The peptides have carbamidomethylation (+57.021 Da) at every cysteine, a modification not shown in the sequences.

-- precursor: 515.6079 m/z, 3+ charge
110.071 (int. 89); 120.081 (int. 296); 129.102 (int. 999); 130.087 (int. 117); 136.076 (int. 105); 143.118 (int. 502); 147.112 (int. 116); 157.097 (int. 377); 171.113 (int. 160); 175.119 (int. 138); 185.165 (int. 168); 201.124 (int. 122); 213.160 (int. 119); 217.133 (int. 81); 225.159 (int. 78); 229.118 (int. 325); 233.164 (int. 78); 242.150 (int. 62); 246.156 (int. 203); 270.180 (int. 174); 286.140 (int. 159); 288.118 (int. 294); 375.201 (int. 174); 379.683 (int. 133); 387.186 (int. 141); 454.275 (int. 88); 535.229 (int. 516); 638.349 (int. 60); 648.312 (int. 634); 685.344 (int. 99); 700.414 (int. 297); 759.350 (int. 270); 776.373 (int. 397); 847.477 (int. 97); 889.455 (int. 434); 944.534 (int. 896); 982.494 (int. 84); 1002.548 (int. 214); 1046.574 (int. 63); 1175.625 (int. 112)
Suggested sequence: GVTGEVLLQLCEAR (very strong)
Molecular formula: C65H113N19O22S | Precursor error: -0.6 ppm | Backbone bonds with an ion: 9 of 13 | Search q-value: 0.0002 | Precursor neutral mass: 1543.802 Da
What each peak is:
ion	m/z
a2	129.102
b2	157.097
y1	175.119
VL-CO internal	185.165
VT internal	201.124
VL internal	213.160
EV internal	229.118
LQ internal	242.150
y2	246.156
GEV internal	286.140
TGE internal	288.118
y3	375.201
y6-H2O++	379.683
VTGE internal	387.186
y4	535.229
b7-H2O	638.349
y5	648.312
y6-NH3	759.350
y6	776.373
y7	889.455
y8	1002.548

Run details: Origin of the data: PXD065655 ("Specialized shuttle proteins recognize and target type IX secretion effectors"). Organism(s): Flavobacterium johnsoniae. The sample: strain: CJ1827 (streptomycin-resistant derivative of ATCC 17061); material: cell lysate; medium: Casitone Yeast Extract (CYE); extract: anti-GFP co-immunoprecipitation after DSSO cross-linking. The proteins were cleaved with trypsin. Instrument of acquisition: Q Exactive Plus. Fragments with a clear isotope pattern were recalculated as singly charged ions.